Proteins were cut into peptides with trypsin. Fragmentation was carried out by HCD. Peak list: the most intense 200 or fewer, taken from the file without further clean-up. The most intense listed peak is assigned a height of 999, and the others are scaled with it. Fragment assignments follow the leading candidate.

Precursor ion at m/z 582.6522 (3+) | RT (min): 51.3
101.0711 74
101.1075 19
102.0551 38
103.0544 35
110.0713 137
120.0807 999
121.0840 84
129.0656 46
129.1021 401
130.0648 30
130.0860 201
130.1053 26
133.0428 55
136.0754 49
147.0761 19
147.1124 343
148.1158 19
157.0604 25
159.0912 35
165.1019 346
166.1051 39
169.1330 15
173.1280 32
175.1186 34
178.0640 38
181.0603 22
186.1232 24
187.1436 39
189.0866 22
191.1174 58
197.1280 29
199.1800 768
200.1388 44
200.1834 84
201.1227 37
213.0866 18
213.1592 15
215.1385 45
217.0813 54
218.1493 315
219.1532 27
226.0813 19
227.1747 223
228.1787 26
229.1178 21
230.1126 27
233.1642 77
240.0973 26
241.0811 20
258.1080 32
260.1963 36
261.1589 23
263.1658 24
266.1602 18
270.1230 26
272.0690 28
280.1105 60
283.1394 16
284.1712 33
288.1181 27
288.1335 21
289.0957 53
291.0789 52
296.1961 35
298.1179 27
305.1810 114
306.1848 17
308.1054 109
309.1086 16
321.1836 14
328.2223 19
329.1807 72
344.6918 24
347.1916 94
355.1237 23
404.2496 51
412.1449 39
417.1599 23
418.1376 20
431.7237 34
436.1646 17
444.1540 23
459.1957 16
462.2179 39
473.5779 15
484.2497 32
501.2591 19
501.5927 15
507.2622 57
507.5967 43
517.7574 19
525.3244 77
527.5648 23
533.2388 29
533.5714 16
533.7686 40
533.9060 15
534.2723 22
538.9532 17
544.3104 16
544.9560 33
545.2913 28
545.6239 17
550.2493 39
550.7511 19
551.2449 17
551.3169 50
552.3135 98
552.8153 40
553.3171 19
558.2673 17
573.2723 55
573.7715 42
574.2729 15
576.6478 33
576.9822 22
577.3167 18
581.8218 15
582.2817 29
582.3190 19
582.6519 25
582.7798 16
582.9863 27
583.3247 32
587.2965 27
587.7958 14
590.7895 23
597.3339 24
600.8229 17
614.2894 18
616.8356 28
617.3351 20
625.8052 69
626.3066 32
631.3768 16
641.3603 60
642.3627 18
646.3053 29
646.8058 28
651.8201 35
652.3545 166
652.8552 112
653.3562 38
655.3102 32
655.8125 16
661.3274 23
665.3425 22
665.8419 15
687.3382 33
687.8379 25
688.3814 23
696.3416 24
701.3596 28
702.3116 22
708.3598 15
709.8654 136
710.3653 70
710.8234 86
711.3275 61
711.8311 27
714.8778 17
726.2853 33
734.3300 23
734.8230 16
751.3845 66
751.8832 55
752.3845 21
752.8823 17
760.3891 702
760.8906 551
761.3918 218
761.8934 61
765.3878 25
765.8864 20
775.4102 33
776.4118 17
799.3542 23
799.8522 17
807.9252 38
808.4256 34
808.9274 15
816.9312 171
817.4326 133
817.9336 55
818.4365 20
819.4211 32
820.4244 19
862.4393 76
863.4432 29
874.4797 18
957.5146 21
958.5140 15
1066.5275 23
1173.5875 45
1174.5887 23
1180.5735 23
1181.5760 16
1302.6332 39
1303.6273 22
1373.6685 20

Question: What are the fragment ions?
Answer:
| m/z | ion |
|---|---|
| 147.1124 | y1 +K |
| 218.1493 | y2 +A |
| 347.1916 | y3 +E |
| 462.2179 | y4 +D |
| 819.4211 | y7 +PFI |
| 552.3135 | y9^2 +KR |
| 616.8356 | y10^2 +E |
| 652.3545 | y11^2 +A |
| 709.8654 | y12^2 +D |
| 473.5779 | y12^3 |
| 760.3891 | y13^2 +T |
| 507.2622 | y13^3 |
| 816.9312 | y14^2 +L |
| 544.9560 | y14^3 |
| 227.1747 | b2 +LL |
| 328.2223 | b3 +T |
| 129.1021 | y1-18 |
| 130.0860 | y1-17 |
| 200.1388 | y2-18 |
| 201.1227 | y2-17 |
| 329.1807 | y3-18 |
| 957.5146 | y8-18 |
| 751.3845 | y13-18^2 |
| 807.9252 | y14-18^2 |
| 199.1800 | a2 |
| 576.6478 | p-18^3 |
| 582.6519 | p^3 |
| 187.1436 | int LT-28 |
| 189.0866 | int TD-28 |
| 197.1280 | int LT-18 |
| 215.1385 | int LT |
| 217.0813 | int TD |
| 229.1178 | int ID |
| 233.1642 | int FI-28 |
| 261.1589 | int FI |
| 288.1181 | int TDA |
| 417.1599 | int TDAE |
| 101.1075 | immonium K |
| 102.0551 | immonium E |
| 120.0807 | immonium F |
| 121.0840 | immonium F iso1 |
| 130.1053 | y1-18 iso1 |
| 148.1158 | y1 iso1 |
| 200.1834 | a2 iso1 |
| 219.1532 | y2 iso1 |
| 228.1787 | b2 iso1 |
| 507.5967 | y13^3 iso1 |
| 545.2913 | y14^3 iso1 |
| 545.6239 | y14^3 iso2 |
| 552.8153 | y9^2 iso1 |
| 553.3171 | y9^2 iso2 |
| 576.9822 | p-18^3 iso1 |
| 577.3167 | p-18^3 iso2 |
| 582.9863 | p^3 iso1 |
| 583.3247 | p^3 iso2 |
| 617.3351 | y10^2 iso1 |
| 652.8552 | y11^2 iso1 |
| 653.3562 | y11^2 iso2 |
| 710.3653 | y12^2 iso1 |
| 751.8832 | y13-18^2 iso1 |
| 752.3845 | y13-18^2 iso2 |
| 752.8823 | y13-18^2 iso3 |
| 760.8906 | y13^2 iso1 |
| 761.3918 | y13^2 iso2 |
| 761.8934 | y13^2 iso3 |
| 808.4256 | y14-18^2 iso1 |
| 808.9274 | y14-18^2 iso2 |
| 817.4326 | y14^2 iso1 |
| 817.9336 | y14^2 iso2 |
| 818.4365 | y14^2 iso3 |
| 820.4244 | y7 iso1 |
| 958.5140 | y8-18 iso1 |

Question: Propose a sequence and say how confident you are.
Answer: LLTDAEKRPFIDEAK [secure]